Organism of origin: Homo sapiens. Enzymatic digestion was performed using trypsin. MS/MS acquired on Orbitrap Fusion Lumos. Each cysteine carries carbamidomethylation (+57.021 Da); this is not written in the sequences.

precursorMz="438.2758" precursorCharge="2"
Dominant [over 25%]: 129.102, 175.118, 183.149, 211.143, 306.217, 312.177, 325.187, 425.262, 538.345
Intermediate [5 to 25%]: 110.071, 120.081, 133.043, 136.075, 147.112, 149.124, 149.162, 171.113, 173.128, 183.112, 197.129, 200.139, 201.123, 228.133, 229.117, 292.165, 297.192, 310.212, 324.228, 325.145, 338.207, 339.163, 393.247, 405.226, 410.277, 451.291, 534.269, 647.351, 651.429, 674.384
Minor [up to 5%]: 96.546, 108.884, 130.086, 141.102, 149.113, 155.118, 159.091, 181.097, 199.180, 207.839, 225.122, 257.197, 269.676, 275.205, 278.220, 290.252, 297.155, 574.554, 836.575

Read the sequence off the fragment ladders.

The uncharged mass of the precursor at m/z 438.2758 (2+) is 874.537 Da.

y ions in order from the C-terminus, measured from water plus a proton (19.018):
y1 175.118: +156.100 = R
y2 312.177: +137.059 = H
y3 425.262: +113.085 = L/I
y4 538.345: +113.083 = L/I
y5 651.429: +113.084 = L/I
MH+ minus the last y ion: 224.12 = a gap (residues unknown)

Reading from the N-terminal end, the b series starts at a proton (1.007):
b 225.122: +224.115 = a gap (residues unknown)
b 338.207: +113.085 = L/I
b 451.291: +113.084 = L/I
From the last b ion to the whole peptide (MH+, less water): 406.24 = a gap (residues unknown)

These steps get as far as (224.115 Da)LLLHR, leaving the gaps open. L stands for leucine or isoleucine, which have the same mass.

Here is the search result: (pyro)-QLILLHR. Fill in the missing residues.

(pyro)-QL weighs 224.116, for the gap of 224.115.
The whole peptide comes to 874.539 Da, against 874.537 measured.

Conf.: near certain, 99%
Assignments: 110.071 [imm H], 175.118 [y1], 197.129 [a2], 225.122 [b2], 269.676 [y4²⁺], 310.212 [a3], 312.177 [y2], 338.207 [b3], 425.262 [y3], 451.291 [b4], 538.345 [y4], 651.429 [y5]